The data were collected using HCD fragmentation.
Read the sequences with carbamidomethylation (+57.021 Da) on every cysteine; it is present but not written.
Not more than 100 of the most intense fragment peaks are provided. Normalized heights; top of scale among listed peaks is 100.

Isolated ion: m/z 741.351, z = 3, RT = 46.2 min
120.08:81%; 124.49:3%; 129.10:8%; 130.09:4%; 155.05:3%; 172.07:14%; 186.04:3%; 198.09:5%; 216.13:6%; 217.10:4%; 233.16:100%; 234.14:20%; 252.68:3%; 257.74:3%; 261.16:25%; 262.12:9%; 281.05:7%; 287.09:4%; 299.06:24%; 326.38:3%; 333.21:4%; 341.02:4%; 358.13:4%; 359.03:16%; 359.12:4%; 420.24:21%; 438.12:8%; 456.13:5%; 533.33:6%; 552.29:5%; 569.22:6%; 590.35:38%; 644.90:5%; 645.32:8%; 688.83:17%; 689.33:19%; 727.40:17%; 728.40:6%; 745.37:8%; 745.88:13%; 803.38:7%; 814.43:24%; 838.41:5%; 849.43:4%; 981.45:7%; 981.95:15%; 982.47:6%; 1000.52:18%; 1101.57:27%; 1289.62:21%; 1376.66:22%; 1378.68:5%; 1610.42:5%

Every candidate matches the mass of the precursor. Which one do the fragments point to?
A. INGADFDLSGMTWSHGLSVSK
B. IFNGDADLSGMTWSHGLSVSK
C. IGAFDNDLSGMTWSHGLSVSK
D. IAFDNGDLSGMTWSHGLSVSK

Best fit: B

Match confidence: 99%
Annotated peaks:
mz,ion
120.08,imm. F
129.10,y1-H2O
130.09,y1-NH3
172.07,int. NG
216.13,y2-H2O
233.16,a2
234.14,y2
261.16,b2
262.12,int. FN
333.21,y3
358.13,int. NGDA
359.12,int. GDAD
420.24,y4
533.33,y5
590.35,y6
645.32,y12++
688.83,y13++
689.33,y13++ isotope
727.40,y7
745.37,y14++
814.43,y8
838.41,y16++
981.45,y19++
981.95,y19++ isotope
1000.52,y9
1101.57,y10
1289.62,y12
1376.66,y13